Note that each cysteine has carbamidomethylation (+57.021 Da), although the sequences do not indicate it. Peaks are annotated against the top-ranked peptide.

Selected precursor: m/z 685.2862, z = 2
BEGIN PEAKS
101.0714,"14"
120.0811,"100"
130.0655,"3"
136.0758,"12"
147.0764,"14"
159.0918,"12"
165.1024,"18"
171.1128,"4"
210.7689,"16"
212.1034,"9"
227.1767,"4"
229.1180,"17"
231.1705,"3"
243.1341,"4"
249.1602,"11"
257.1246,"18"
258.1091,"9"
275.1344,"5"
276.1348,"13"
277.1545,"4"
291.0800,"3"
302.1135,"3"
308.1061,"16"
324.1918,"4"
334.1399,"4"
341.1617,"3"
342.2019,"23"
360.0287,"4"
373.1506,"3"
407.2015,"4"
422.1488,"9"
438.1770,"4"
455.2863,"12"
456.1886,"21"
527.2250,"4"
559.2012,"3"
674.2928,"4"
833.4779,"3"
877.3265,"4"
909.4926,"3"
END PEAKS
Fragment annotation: 101.0714 [immonium Q] | 120.0811 [immonium F] | 147.0764 [y2] | 159.0918 [immonium W] | 212.1034 [int. NP] | 257.1246 [y3-H2O] | 258.1091 [y3-NH3] | 275.1344 [y3] | 276.1348 [int. FQ] | 302.1135 [int. WD] | 308.1061 [b2] | 334.1399 [int. DAF] | 341.1617 [int. PGW] | 373.1506 [int. WDA] | 422.1488 [b3] | 456.1886 [int. PGWD] | 527.2250 [int. PGWDA] | 559.2012 [b5-NH3] | 674.2928 [int. PGWDAF] | 877.3265 [b7]
Top candidate: FCNPGWDAFQGA
Certainty: 85%
Alternatives: none close
Mods: only the fixed ones; Monoisotopic mass: 1368.5557 Da; Mass error: +1.6 ppm; Intensity explained: 63%; Bonds covered: 5 of 11; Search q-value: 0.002; From protein: Brevican core protein (BCAN, Q96GW7); Taxon: Homo sapiens; Precursor neutral mass: 1368.558 Da; Order taken from the database: F1-C2, P4-D7, A8-F9, G11-A12

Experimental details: The analysed material came from Homo sapiens. Conditions of this sample: material: brain microvessels; extract: tryptic peptides (FASP). The peptides result from digestion with trypsin. Instrument used: Q Exactive HF. Fragmentation used: HCD.